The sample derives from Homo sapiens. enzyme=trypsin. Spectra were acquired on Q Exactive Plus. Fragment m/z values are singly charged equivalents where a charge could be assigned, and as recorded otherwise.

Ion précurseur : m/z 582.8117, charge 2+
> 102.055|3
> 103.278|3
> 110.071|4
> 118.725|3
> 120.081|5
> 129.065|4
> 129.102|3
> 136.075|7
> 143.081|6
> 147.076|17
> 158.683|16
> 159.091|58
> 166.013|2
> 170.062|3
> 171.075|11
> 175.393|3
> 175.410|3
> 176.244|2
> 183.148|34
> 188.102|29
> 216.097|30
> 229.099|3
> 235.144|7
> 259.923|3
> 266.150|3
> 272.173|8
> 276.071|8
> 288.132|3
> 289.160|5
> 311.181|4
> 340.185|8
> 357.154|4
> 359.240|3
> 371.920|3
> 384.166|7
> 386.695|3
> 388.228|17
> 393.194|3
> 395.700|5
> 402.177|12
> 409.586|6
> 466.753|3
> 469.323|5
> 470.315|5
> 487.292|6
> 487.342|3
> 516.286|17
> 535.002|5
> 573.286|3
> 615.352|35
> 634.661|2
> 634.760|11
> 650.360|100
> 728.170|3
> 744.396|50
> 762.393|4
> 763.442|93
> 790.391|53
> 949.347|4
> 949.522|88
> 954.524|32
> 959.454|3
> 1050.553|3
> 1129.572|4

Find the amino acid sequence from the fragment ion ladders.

The precursor's neutral mass is 1163.609 Da, given m/z 582.8117 and charge 2+.

From a start of water plus a proton (19.018), the y ions read from the C-terminal end:
y 359.240: +340.222 = an unresolved gap
y 487.292: +128.052 = Q
y 650.360: +163.068 = Y
y 763.442: +113.082 = L/I
y 949.522: +186.080 = W
y 1050.553: +101.031 = T
Subtract the last y ion from the whole peptide (MH+): 114.06 = N

b series (read from the N-terminus; start 1.007, a proton):
b2 216.097: +215.090 = a gap (could be N + T, or Q + S, in either order)
b3 402.177: +186.080 = W

That gives NTWLYQ(340.222 Da); these steps do not settle the rest. L stands for leucine or isoleucine, which have the same mass.

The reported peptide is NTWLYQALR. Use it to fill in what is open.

The gap of 340.222 is ALR, calculated 340.222.
Calculated mass 1163.609 Da; observed 1163.609 Da.

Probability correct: 0.99
Matched peaks: {"y3": 359.24, "y4": 487.29, "y5": 650.36, "y6": 763.44, "y7": 949.52, "y8": 1050.55, "b2": 216.10, "b3": 402.18, "y7-NH3++": 466.75, "b3-H2O": 384.17, "a2": 188.10, "int(TW)": 288.13, "imm. Y": 136.08, "imm. W": 159.09}